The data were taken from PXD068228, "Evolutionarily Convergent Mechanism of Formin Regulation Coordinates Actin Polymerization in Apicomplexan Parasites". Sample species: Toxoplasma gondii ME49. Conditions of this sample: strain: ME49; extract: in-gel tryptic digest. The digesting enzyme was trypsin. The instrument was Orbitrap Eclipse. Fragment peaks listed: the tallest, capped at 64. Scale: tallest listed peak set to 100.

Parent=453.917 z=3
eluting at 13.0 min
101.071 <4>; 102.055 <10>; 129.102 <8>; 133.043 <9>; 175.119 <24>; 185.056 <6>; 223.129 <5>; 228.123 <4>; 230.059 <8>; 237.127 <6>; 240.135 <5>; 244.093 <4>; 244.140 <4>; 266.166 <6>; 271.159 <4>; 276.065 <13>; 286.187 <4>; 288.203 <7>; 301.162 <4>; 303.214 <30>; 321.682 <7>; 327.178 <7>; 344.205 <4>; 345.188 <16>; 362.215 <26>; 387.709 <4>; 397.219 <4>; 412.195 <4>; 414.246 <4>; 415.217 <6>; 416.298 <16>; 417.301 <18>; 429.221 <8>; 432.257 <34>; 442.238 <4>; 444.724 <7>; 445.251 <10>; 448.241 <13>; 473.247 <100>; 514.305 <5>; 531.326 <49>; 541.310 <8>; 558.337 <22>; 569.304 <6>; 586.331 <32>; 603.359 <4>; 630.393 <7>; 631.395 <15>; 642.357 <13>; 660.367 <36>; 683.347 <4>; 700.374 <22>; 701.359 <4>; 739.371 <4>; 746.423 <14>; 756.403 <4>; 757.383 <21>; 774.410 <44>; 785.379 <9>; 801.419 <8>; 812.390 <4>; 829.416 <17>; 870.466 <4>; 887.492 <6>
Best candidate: RSTQLNEVEKR
Confidence: 99%
Not ruled out: none
Modified residues: none; Chemical formula: C55H98N20O20; Theoretical neutral mass: 1358.7266 Da; Backbone bonds with an ion: 9 of 10; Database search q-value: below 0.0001; From protein: Transmembrane protein (TGME49_311230, A0A125YPQ0); Location: 3538-3548
What each peak is:
175.119	y1
303.214	y2
432.257	y3
531.326	y4
266.166	y4^2+
660.367	y5
774.410	y6
387.709	y6^2+
887.492	y7
244.140	b2
345.188	b3
473.247	b4
237.127	b4^2+
586.331	b5
700.374	b6
829.416	b7
286.187	y2-17
414.246	y3-18
642.357	y5-18
321.682	y5-18^2+
756.403	y6-18
757.383	y6-17
870.466	y7-17
327.178	b3-18
228.123	b4-18^2+
569.304	b5-17
683.347	b6-17
812.390	b7-17
445.251	a4
558.337	a5
801.419	a7
448.241	prec-17^3+
244.093	internal-NE
101.071	imm(Q)
102.055	imm(E)